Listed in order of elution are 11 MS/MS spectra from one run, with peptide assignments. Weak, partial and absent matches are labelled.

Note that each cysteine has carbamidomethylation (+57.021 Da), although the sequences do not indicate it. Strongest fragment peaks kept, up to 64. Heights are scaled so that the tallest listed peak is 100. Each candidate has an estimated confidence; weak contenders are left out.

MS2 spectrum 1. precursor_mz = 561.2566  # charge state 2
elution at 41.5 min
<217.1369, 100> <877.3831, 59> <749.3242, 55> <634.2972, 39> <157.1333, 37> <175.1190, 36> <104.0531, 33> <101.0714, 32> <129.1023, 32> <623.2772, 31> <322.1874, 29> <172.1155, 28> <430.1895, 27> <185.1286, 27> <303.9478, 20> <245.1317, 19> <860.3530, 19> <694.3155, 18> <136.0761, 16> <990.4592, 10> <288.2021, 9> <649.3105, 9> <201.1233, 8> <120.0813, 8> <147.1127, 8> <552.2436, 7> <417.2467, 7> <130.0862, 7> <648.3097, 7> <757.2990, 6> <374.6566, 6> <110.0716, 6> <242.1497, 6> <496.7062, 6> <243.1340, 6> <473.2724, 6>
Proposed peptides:
* MLQDGCELR | 0.99
Error: -1.7 ppm | Stretches of unproven order: G5-C6
Peak assignments: {"217.1369": "a2", "877.3831": "y7", "749.3242": "y6", "634.2972": "y5", "175.1190": "y1", "104.0531": "imm. M", "101.0714": "imm. Q", "430.1895": "y7-H2O^2+", "245.1317": "b2", "860.3530": "y7-NH3", "990.4592": "y8", "288.2021": "y2", "417.2467": "y3", "242.1497": "int. LQ", "243.1340": "int. EL"}

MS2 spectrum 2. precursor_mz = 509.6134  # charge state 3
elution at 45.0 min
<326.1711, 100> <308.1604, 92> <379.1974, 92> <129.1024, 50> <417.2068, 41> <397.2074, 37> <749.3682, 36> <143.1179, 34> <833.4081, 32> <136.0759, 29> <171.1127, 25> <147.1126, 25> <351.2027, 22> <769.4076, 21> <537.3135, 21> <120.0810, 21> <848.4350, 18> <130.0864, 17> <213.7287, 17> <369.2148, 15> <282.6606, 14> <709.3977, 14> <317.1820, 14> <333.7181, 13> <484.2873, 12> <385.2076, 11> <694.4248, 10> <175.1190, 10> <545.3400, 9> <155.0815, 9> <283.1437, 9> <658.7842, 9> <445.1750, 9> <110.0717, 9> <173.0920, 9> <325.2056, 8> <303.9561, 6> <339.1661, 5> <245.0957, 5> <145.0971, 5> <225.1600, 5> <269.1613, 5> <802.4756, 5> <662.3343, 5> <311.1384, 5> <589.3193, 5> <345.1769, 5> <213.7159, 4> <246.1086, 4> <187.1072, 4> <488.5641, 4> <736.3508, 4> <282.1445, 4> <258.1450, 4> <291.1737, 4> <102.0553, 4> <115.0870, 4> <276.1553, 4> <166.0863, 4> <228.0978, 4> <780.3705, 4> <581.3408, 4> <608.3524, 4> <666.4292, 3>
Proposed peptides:
* LKGQGPLPM(ox)EAIEK | 0.99
Error: +0.6 ppm | Stretches of unproven order: L1-G5, E10-I12
Peak assignments: {"129.1024": "y1-H2O", "417.2068": "y7^2+", "833.4081": "y7", "147.1126": "y1", "769.4076": "y7-CH4SO", "130.0864": "y1-NH3", "282.6606": "b6-NH3^2+", "484.2873": "b5", "385.2076": "y7-CH4SO^2+", "694.4248": "b7", "225.1600": "b2-NH3", "589.3193": "y5", "736.3508": "y6", "258.1450": "y2-H2O", "291.1737": "b6^2+", "102.0553": "imm. E", "276.1553": "y2", "581.3408": "b6", "666.4292": "a7"}

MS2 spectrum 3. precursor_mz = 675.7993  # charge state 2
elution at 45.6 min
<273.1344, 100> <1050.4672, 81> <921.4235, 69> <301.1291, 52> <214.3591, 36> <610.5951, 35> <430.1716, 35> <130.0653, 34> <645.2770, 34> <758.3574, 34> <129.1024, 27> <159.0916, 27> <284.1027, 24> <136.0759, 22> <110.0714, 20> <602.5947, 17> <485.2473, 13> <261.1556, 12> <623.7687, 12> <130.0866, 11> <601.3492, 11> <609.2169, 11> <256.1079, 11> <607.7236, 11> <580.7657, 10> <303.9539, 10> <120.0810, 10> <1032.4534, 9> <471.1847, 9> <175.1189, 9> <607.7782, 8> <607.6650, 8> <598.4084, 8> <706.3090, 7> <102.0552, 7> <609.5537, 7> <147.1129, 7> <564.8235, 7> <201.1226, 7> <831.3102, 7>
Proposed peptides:
* NWEYLCSHNK | 0.99
Error: +1.3 ppm | Stretches of unproven order: N1-W2, S7-H8
Peak assignments: {"273.1344": "a2", "1050.4672": "y8", "921.4235": "y7", "301.1291": "b2", "430.1716": "b3", "645.2770": "y5", "758.3574": "y6", "129.1024": "y1-H2O", "159.0916": "imm. W", "284.1027": "b2-NH3", "136.0759": "imm. Y", "110.0714": "imm. H", "485.2473": "y4", "261.1556": "y2", "130.0866": "y1-NH3", "1032.4534": "y8-H2O", "102.0552": "imm. E", "147.1129": "y1"}

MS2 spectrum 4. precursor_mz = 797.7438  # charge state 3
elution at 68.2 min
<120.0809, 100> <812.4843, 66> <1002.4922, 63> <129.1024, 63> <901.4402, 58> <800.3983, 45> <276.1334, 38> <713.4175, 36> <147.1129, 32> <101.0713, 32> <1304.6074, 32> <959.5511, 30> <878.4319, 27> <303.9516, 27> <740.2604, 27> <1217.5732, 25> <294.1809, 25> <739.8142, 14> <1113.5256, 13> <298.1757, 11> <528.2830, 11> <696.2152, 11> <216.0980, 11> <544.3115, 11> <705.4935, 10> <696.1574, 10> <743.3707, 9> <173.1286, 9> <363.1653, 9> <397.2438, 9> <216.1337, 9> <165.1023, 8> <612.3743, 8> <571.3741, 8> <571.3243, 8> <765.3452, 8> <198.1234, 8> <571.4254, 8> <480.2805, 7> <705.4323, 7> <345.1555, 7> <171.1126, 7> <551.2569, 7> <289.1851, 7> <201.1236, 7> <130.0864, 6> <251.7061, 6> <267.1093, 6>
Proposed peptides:
* LSSKPSLVFQSSQTTGSQSFFK | 0.99
Error: -0.9 ppm | Stretches of unproven order: L1-S2, S3-L7, S12-Q13, S17-Q18, S19-F20
Peak assignments: {"120.0809": "imm. F", "812.4843": "b8", "1002.4922": "y9", "129.1024": "y1-H2O", "901.4402": "y8", "800.3983": "y7", "276.1334": "int. FQ", "713.4175": "b7", "147.1129": "y1", "101.0713": "imm. Q", "1304.6074": "y12", "959.5511": "b9", "1217.5732": "y11", "294.1809": "y2", "1113.5256": "y10-NH3", "298.1757": "int. PSL", "528.2830": "y4", "216.0980": "int. QS", "544.3115": "b10^2+", "743.3707": "y6", "173.1286": "a2", "363.1653": "int. FQS", "397.2438": "int. PSLV", "216.1337": "int. SK", "198.1234": "int. SK-H2O", "480.2805": "b9^2+", "345.1555": "int. FQS-H2O", "201.1236": "b2", "130.0864": "y1-NH3"}

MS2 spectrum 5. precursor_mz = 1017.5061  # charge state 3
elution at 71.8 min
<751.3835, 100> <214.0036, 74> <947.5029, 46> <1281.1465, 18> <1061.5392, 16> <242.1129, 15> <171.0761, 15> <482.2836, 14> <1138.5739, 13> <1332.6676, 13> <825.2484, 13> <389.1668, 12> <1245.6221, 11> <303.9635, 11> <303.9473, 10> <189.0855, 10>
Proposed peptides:
* TSAETADVATSELLVNQASTNPVPGDGLHR | 0.90
Error: +0.4 ppm | Stretches of unproven order: T1-S2, A3-E4, D7-V8, A9-T20, P22-V23, P24-D26, G27-R30
Peak assignments: {"751.3835": "y7", "947.5029": "y9", "1281.1465": "y25^2+", "1061.5392": "y10", "242.1129": "b3-H2O", "171.0761": "b2-H2O", "482.2836": "y4", "1138.5739": "y22^2+", "389.1668": "b4", "1245.6221": "y24^2+", "189.0855": "b2"}

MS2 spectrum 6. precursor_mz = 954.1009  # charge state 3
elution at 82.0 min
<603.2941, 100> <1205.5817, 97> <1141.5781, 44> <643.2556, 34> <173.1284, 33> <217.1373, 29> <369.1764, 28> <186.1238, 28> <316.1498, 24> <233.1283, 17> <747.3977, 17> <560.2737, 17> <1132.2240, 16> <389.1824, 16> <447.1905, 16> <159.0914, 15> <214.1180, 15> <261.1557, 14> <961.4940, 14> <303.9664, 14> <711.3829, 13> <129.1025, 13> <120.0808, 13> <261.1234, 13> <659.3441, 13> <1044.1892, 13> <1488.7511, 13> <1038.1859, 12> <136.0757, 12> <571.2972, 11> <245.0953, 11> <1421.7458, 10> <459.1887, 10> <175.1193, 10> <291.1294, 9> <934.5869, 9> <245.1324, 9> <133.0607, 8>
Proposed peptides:
* MLSDLVEFCDQM(ox)GLPM(ox)DVSSAGALNK | 0.90
Error: +0.3 ppm | Stretches of unproven order: M1-L2, S3-D4, E7-L14, P15-M16, D17-V18, S19-L24, N25-K26
Peak assignments: {"603.2941": "y12^2+", "1205.5817": "y12", "1141.5781": "y12-CH4SO", "217.1373": "a2", "316.1498": "int. LSD", "747.3977": "y8", "560.2737": "b5", "447.1905": "b4", "261.1557": "y2", "961.4940": "y10", "129.1025": "y1-H2O", "120.0808": "imm. F", "659.3441": "b6", "571.2972": "y12-CH4SO^2+", "245.0953": "int. PM(ox)", "459.1887": "int. PM(ox)DV", "245.1324": "b2"}

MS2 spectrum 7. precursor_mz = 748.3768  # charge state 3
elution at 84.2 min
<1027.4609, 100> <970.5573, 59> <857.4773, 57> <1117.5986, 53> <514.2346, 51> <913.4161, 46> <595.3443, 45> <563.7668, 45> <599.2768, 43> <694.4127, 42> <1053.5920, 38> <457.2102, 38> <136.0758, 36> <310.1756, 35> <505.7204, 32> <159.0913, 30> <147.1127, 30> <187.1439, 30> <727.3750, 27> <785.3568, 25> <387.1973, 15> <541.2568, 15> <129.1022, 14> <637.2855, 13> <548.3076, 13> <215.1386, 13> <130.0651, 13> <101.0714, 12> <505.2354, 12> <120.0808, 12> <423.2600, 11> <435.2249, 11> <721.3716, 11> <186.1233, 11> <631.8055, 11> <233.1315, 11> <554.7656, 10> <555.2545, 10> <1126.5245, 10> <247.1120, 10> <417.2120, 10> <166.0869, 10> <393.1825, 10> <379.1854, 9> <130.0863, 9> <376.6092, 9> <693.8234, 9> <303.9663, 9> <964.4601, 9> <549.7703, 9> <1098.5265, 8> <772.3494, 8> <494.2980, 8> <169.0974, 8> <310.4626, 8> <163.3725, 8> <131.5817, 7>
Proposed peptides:
* TERPDWQNVM(ox)LYVTAIYK | 0.99
Error: -0.3 ppm | Stretches of unproven order: T1-R3, P4-D5
Peak assignments: {"1027.4609": "b8", "970.5573": "y8", "857.4773": "y7", "1117.5986": "y9", "514.2346": "b8^2+", "913.4161": "b7", "595.3443": "y5", "563.7668": "b9^2+", "599.2768": "b5", "694.4127": "y6", "1053.5920": "y9-CH4SO", "457.2102": "b7^2+", "136.0758": "imm. Y", "310.1756": "y2", "505.7204": "b8-NH3^2+", "159.0913": "imm. W", "147.1127": "y1", "785.3568": "b6", "387.1973": "b3", "129.1022": "y1-H2O", "637.2855": "b10^2+", "101.0714": "imm. Q", "423.2600": "y3", "435.2249": "int. YVTA", "721.3716": "y12-NH3^2+", "554.7656": "b9-H2O^2+", "555.2545": "b9-NH3^2+", "1126.5245": "b9", "247.1120": "int. VM(ox)", "393.1825": "b6^2+", "130.0863": "y1-NH3", "693.8234": "b11^2+", "1098.5265": "a9", "494.2980": "y4"}

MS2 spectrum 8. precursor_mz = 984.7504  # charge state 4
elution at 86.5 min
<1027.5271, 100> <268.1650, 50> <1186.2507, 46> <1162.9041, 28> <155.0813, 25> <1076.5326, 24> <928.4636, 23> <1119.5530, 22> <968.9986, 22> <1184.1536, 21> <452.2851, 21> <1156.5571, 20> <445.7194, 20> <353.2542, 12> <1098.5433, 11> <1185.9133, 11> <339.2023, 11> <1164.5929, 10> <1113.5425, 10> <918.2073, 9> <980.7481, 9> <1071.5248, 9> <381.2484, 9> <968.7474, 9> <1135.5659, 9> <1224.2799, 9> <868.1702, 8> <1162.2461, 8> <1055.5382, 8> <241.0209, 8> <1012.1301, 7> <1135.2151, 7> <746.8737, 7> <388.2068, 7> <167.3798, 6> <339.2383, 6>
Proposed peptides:
* GPLLAQEM(ox)PTVSVLEYALPQRPLQGPEDDRDLSER | 0.90
Error: -0.3 ppm | Stretches of unproven order: G1-P2, P9-V11, S12-D28, R30-R35
Peak assignments: {"1027.5271": "y27^3+", "268.1650": "b3", "1186.2507": "y31^3+ isotope", "155.0813": "b2", "1076.5326": "y28^3+", "928.4636": "y24^3+", "1119.5530": "y29^3+", "968.9986": "p-CH4SO^4+ isotope", "452.2851": "b5", "445.7194": "y7^2+", "353.2542": "a4", "1185.9133": "y31^3+", "339.2023": "int. LPQ", "381.2484": "b4", "968.7474": "p-CH4SO^4+", "1135.5659": "b11-H2O", "1162.2461": "y30^3+", "388.2068": "y6^2+"}

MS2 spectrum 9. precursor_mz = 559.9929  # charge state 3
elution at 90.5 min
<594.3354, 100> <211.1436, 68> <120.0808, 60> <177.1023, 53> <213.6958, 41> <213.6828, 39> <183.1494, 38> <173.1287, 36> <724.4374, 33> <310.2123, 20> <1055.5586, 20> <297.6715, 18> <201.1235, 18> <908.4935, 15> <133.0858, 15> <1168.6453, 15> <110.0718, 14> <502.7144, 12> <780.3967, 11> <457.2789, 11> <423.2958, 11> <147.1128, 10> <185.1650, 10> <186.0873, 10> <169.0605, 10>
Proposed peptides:
* ISPLVLFSNLPVNHK | 0.90
Error: -2.7 ppm | Stretches of unproven order: I1-S2, P3-V5, S8-L10, P11-H14
Peak assignments: {"594.3354": "y5", "211.1436": "int. PL", "120.0808": "imm. F", "183.1494": "int. PL-CO", "173.1287": "a2", "310.2123": "int. PLV", "1055.5586": "y9", "297.6715": "y5^2+", "201.1235": "b2", "908.4935": "y8", "1168.6453": "y10", "110.0718": "imm. H", "423.2958": "int. PLVL", "147.1128": "y1"}

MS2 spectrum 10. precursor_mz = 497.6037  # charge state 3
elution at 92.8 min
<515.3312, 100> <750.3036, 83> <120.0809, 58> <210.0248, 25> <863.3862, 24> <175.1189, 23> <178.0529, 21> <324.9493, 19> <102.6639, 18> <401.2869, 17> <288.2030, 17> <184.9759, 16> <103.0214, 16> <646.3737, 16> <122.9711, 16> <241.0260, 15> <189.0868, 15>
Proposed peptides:
* DTFRDDLLNLLR | 0.99
Error: +0.3 ppm | Stretches of unproven order: D1-D6
Peak assignments: {"515.3312": "y4", "750.3036": "b6", "120.0809": "imm. F", "863.3862": "b7", "175.1189": "y1", "401.2869": "y3", "288.2030": "y2", "189.0868": "a2"}

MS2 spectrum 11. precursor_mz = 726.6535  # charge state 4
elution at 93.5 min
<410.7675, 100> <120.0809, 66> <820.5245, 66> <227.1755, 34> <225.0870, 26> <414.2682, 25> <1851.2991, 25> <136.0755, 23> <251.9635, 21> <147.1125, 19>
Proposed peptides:
* LIAALSTPSQQVQESVASCLPPLVPAVK | 0.60
* none of these | 0.40
Peak assignments: {"410.7675": "y8^2+", "820.5245": "y8", "227.1755": "b2", "414.2682": "y4", "147.1125": "y1"}

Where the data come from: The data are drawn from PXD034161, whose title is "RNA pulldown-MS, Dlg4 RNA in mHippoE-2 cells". Species sampled: Mus musculus. The study seeks RNA-binding proteins that prefer m6A-modified RNA, using a biotinylated RNA bait from a known m6A site in the Dlg4 (PSD-95) mRNA 3'-UTR. Lysates of a mouse hippocampal cell line were pulled down with m6A-RNA, unmodified A-RNA or no RNA, and the eluates were compared by proteomics. The sample: strain: mHippoE-2; material: hippocampal cell line lysate; extract: RNA pulldown, streptavidin-agarose, biotin elution. Protease: trypsin. Instrument = Q Exactive HF.